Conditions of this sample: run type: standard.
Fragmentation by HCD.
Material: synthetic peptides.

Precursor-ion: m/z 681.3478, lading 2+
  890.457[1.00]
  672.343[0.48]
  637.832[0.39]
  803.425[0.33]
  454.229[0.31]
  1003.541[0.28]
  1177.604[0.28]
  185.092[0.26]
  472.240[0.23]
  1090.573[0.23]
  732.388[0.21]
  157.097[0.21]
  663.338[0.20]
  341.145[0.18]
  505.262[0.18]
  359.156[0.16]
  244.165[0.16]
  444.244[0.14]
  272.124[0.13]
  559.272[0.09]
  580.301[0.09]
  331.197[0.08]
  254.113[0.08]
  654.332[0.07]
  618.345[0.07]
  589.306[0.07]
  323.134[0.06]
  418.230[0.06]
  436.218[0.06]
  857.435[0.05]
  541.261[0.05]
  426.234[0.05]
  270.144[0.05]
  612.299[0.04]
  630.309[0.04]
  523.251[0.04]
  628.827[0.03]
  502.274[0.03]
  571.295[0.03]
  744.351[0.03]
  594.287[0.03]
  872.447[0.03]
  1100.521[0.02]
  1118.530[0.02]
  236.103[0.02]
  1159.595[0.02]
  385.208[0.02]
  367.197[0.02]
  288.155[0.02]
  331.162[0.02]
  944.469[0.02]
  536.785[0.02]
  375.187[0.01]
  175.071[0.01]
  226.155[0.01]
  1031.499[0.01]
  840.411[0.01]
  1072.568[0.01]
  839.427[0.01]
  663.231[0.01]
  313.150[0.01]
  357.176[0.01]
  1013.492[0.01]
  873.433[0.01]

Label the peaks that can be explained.
244.165 [y2+] | 331.197 [y3+] | 418.230 [y4+] | 505.262 [y5+] | 618.345 [y6+] | 732.388 [y7+] | 803.425 [y8+] | 890.457 [y9+] | 1003.541 [y10+] | 502.274 [y10++] | 1090.573 [y11+] | 1177.604 [y12+] | 589.306 [y12++] | 637.832 [y13++] | 185.092 [b2+] | 272.124 [b3+] | 359.156 [b4+] | 472.240 [b5+] | 559.272 [b6+] | 630.309 [b7+] | 744.351 [b8+] | 857.435 [b9+] | 944.469 [b10+] | 1031.499 [b11+] | 1118.530 [b12+] | 226.155 [y2-H2O+] | 872.447 [y9-H2O+] | 873.433 [y9-NH3+] | 1072.568 [y11-H2O+] | 536.785 [y11-H2O++] | 1159.595 [y12-H2O+] | 580.301 [y12-H2O++] | 628.827 [y13-H2O++] | 254.113 [b3-H2O+] | 341.145 [b4-H2O+] | 454.229 [b5-H2O+] | 541.261 [b6-H2O+] | 612.299 [b7-H2O+] | 839.427 [b9-H2O+] | 840.411 [b9-NH3+] | 1013.492 [b11-H2O+] | 1100.521 [b12-H2O+] | 157.097 [a2+] | 331.162 [a4+] | 444.244 [a5+] | 672.343 [precursor-H2O++] | 175.071 [int(SS)] | 270.144 [int(SSL-H2O)] | 288.155 [int(SSL)] | 375.187 [int(SSLS)] | 385.208 [int(PSSL)]

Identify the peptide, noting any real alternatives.
SPSSLSANISSSPK (99%)

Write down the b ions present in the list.
b2, b3, b4, b5, b6, b7, b8, b9, b10, b11 and b12.